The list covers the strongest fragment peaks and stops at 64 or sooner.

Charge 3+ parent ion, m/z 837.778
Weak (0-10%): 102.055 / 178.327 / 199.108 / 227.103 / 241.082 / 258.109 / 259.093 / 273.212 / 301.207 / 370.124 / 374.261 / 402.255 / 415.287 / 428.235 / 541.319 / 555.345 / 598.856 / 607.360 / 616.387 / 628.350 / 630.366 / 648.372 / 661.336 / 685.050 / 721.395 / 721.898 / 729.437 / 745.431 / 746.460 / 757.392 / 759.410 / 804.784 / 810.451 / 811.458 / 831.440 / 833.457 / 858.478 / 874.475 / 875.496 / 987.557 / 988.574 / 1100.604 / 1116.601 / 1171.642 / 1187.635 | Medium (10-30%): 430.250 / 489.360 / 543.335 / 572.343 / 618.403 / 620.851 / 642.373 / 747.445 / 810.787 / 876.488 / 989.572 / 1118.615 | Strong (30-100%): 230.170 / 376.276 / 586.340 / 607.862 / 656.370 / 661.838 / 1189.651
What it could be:
1) [TMT6plex]-AELSEGK[TMT6plex]C[Methylthio]AELEEELK[TMT6plex]: confident, 99%
PTMs: a TMT 6/10/11-plex tag on the N-terminus, a TMT 6/10/11-plex tag on K7, methylthio (MMTS) blocking on C8 and a TMT 6/10/11-plex tag on K16 | Calculated monoisotopic mass: 2510.3217 Da | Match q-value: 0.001 | Stretches of unproven order: G6-C8
Ion assignments: 230.170 (intact tag); 376.276 (y1); 1189.651 (y8); 876.488 (y5); 1118.615 (y7); 989.572 (y6); 489.360 (y2); 747.445 (y4); 430.250 (b2); 618.403 (y3); 543.335 (b3); 241.082 (int EE-H2O); 1100.604 (y7-H2O); 630.366 (b4); 301.207 (b1); 759.410 (b5); 259.093 (int EE); 858.478 (y5-H2O); 729.437 (y4-H2O); 415.287 (int GK[TMT6plex]); 1171.642 (y8-H2O); 102.055 (imm E); 273.212 (a1); 402.255 (a2)

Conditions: Sampled organism(s): Mus musculus. Experimental condition: strain: C57BL/6J; material: quadriceps muscle; extract: TiO2 phosphopeptide enrichment (acetyl-lysine flow-through); sex: male; mixed groups: young, aged, aged + Corylin, pooled reference. Proteins were cut into peptides with trypsin. Measured on Orbitrap Fusion Lumos.